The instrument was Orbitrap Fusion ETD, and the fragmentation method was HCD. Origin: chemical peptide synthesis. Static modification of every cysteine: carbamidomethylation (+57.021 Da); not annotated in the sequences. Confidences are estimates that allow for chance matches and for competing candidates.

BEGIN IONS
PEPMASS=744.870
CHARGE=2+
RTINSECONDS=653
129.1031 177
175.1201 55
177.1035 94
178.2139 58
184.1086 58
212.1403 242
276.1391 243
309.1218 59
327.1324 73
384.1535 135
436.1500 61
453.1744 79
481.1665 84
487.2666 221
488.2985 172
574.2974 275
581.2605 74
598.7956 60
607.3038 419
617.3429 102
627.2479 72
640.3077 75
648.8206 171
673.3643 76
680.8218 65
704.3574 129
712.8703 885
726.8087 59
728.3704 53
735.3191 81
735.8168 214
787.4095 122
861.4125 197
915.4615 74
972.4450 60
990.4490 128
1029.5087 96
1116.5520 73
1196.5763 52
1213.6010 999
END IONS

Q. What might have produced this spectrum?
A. KM[Oxidation]PSNQNVSPSQR
Chance of being right: 99%

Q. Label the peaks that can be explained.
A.
m/z 175.1201: y(1)
m/z 212.1403: b(2)-CH4SO
m/z 276.1391: b(2)
m/z 487.2666: y(4)
m/z 574.2974: y(5)
m/z 598.7956: y(11)-NH3++
m/z 607.3038: y(11)++
m/z 640.3077: int(PSNQNV)
m/z 648.8206: y(12)-CH4SO++
m/z 673.3643: y(6)
m/z 680.8218: y(12)++
m/z 712.8703: p-CH4SO++
m/z 787.4095: y(7)
m/z 1029.5087: y(9)
m/z 1116.5520: y(10)
m/z 1196.5763: y(11)-NH3
m/z 1213.6010: y(11)